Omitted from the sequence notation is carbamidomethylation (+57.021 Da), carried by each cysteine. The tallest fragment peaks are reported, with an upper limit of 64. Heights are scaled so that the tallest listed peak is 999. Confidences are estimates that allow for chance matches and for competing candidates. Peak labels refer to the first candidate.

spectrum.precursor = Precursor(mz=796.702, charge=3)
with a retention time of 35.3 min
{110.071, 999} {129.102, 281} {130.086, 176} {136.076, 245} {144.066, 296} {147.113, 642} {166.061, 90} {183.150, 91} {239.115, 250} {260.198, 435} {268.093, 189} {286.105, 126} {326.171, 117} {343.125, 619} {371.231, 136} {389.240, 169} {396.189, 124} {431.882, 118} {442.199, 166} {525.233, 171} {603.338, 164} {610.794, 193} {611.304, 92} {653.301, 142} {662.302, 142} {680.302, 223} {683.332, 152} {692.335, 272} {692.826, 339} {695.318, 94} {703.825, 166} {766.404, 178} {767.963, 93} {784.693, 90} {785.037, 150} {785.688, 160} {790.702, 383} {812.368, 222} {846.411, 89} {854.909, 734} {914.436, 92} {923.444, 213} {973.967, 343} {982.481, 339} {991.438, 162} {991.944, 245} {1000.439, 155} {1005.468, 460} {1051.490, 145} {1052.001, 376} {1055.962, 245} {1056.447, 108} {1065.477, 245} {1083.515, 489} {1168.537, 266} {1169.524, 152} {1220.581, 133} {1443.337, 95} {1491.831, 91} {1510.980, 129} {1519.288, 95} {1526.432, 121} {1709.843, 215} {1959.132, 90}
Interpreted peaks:
m/z 147.113: y1 +K
m/z 260.198: y2 +I
m/z 389.240: y3 +E
m/z 603.338: y5 +VD
m/z 766.404: y6 +Y
m/z 982.481: y8 +TD
m/z 1083.515: y9 +T
m/z 1220.581: y10 +H
m/z 610.794: y10^2
m/z 692.335: y11^2 +Y
m/z 854.909: y14^2 +PID
m/z 923.444: y15^2 +H
m/z 973.967: y16^2 +T
m/z 1052.001: y18^2 +GV
m/z 286.105: b2 +[+42.0106]-EN
m/z 343.125: b3 +G
m/z 442.199: b4 +V
m/z 680.302: b6 +TH
m/z 1005.468: b9 +PID
m/z 1168.537: b10 +Y
m/z 653.301: b11^2 +H
m/z 703.825: b12^2 +T
m/z 1000.439: b17^2
m/z 129.102: y1-18
m/z 130.086: y1-17
m/z 371.231: y3-18
m/z 683.332: y11-18^2
m/z 914.436: y15-18^2
m/z 268.093: b2-18
m/z 525.233: b5-18
m/z 662.302: b6-18
m/z 695.318: b12-17^2
m/z 991.438: b17-18^2
m/z 991.944: b17-17^2
m/z 1055.962: b18-18^2
m/z 1056.447: b18-17^2
m/z 144.066: a1
m/z 790.702: prec-18^3
m/z 239.115: int(TH)
m/z 326.171: int(PID)
m/z 110.071: imm(H)
m/z 136.076: imm(Y)
Candidate peptides:
#1 [+42.0106]-ENGVTHPIDYHTTDYVDEIK (prob. 0.99)
Formula: C105H154N26O38 | Explained intensity: 79% | Backbone bonds with an ion: 14 of 19 | Source protein: Synaptic vesicle membrane protein VAT-1 homolog (VAT1, Q99536) | Location: 231-250 | Organism: Homo sapiens | Precursor neutral mass: 2387.084 Da | Residues the ladder does not order: E1-N2, P7-D9, T13-D14, V16-D17

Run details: Species of origin: Homo sapiens. The protein sample was treated with trypsin for digestion. Fragmentation by HCD.